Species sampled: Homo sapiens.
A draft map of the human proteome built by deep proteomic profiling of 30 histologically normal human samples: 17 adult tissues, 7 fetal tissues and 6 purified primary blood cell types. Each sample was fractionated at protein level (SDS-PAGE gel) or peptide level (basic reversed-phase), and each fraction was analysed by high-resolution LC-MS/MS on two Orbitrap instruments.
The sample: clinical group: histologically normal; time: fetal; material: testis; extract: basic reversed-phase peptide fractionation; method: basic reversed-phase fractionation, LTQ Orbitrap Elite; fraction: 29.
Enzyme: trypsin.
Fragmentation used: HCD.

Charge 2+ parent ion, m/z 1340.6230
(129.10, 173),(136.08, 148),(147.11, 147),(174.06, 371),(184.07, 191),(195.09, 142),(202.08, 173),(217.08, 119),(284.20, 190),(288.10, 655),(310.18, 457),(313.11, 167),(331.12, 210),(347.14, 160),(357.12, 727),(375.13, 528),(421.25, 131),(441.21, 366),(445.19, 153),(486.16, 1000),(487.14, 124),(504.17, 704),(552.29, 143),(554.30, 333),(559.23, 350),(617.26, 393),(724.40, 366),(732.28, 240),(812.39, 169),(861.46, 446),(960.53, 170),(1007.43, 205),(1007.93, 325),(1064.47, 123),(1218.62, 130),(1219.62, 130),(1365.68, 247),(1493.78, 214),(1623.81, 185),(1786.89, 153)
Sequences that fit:
1. [+42.0106]-MNSELDYYEKFEEVHGILMYK | 99%
Modifications: acetylation on the N-terminus; Share of listed intensity explained: 90%; From protein: Sulfotransferase 1E1 (SULT1E1, P49888); Position in protein: 1-21; Taxon: Homo sapiens; Residues whose order the peaks leave open: Y7-E9
What each peak is:
(129.10, 173) y(1)-H2O,(136.08, 148) imm(Y),(147.11, 147) y(1),(174.06, 371) b(1),(184.07, 191) internal NS-H2O,(195.09, 142) internal HG,(202.08, 173) internal NS,(217.08, 119) internal SE,(284.20, 190) internal GIL,(288.10, 655) b(2),(310.18, 457) y(2),(313.11, 167) internal NSE-H2O,(331.12, 210) internal NSE,(347.14, 160) a(3),(357.12, 727) b(3)-H2O,(375.13, 528) b(3),(421.25, 131) internal HGIL,(441.21, 366) y(3),(445.19, 153) internal SELD,(486.16, 1000) b(4)-H2O,(487.14, 124) b(4)-NH3,(504.17, 704) b(4),(552.29, 143) n/a,(554.30, 333) y(4),(559.23, 350) n/a,(617.26, 393) b(5),(724.40, 366) y(6),(732.28, 240) b(6),(812.39, 169) n/a,(861.46, 446) y(7),(960.53, 170) y(8),(1007.43, 205) b(16)^2,(1007.93, 325) b(16)^2+i,(1064.47, 123) n/a,(1218.62, 130) y(10),(1219.62, 130) y(10)+i,(1365.68, 247) y(11),(1493.78, 214) y(12),(1623.81, 185) n/a,(1786.89, 153) n/a